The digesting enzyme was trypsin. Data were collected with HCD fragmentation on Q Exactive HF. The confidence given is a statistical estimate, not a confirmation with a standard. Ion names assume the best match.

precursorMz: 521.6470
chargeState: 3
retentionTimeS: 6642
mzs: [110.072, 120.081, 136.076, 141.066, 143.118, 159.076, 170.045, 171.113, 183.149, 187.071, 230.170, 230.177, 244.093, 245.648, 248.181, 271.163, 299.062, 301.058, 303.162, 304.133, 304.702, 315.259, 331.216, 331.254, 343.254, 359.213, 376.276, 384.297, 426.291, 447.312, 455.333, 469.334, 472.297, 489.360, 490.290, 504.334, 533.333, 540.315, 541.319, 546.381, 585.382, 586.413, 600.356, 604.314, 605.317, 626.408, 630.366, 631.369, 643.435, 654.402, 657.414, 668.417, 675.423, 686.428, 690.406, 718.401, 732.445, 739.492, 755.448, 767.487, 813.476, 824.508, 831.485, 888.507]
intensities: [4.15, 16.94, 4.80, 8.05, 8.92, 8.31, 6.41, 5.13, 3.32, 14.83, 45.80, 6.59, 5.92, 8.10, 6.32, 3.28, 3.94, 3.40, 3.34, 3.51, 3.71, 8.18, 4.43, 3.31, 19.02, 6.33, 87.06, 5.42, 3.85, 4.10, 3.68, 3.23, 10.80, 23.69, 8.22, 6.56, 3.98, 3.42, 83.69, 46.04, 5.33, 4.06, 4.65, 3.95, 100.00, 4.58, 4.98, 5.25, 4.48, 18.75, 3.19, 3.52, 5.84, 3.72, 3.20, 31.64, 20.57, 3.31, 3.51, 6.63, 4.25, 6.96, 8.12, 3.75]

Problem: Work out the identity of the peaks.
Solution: {"143.12": "internal LG-CO", "159.08": "internal GE-CO", "171.11": "internal LG", "187.07": "internal GE", "230.17": "tag ion", "244.09": "internal GEG", "315.26": "a1", "343.25": "b1", "376.28": "y1", "426.29": "b2-CH4SO", "489.36": "y2", "490.29": "b2", "541.32": "b3-CH4SO", "546.38": "y3", "605.32": "b3", "654.40": "b4-CH4SO", "657.41": "y4-H2O", "675.42": "y4", "690.41": "a4", "718.40": "b4", "732.45": "y5", "767.49": "b5-CH4SO", "813.48": "b5-H2O", "824.51": "b6-CH4SO", "831.49": "b5", "888.51": "b6"}

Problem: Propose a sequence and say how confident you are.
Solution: (+229.16)-LM(+15.99)DLLGEGLK(+229.16), probability 0.99

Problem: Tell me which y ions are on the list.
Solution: y1, y2, y3, y4 and y5.